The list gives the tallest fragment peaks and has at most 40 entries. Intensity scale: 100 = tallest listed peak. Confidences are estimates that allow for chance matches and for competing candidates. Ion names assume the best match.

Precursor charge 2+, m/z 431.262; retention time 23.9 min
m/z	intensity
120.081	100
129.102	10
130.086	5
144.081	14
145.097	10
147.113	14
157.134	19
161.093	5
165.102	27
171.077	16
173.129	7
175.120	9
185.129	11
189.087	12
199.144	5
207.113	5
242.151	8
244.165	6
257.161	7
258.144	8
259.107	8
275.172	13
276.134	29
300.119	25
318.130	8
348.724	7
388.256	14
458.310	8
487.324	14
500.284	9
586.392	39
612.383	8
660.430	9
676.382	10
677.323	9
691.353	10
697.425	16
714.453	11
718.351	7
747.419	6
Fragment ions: {"120.081": "imm F", "129.102": "y1-H2O", "130.086": "y1-NH3", "147.113": "y1", "199.144": "internal-VV", "242.151": "internal-IQ", "244.165": "y4 2+", "257.161": "y2-H2O", "258.144": "y2-NH3", "259.107": "b2-NH3", "275.172": "y2", "276.134": "b2", "388.256": "y3", "487.324": "y4", "586.392": "y5", "697.425": "y6-NH3", "714.453": "y6"}
Peptide: FQVVIQK (0.99)
Modified residues: none
Formula: C41H68N10O10
Residues the ladder does not order: none

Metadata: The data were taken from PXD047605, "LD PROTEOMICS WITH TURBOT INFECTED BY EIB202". The sample was sourced from Scophthalmus maximus. The sample: material: liver lipid droplets; time: 48 hours post-injection; treatment: PBS injection (control). Digested with trypsin. The instrument was Q Exactive HF, and the fragmentation method was HCD.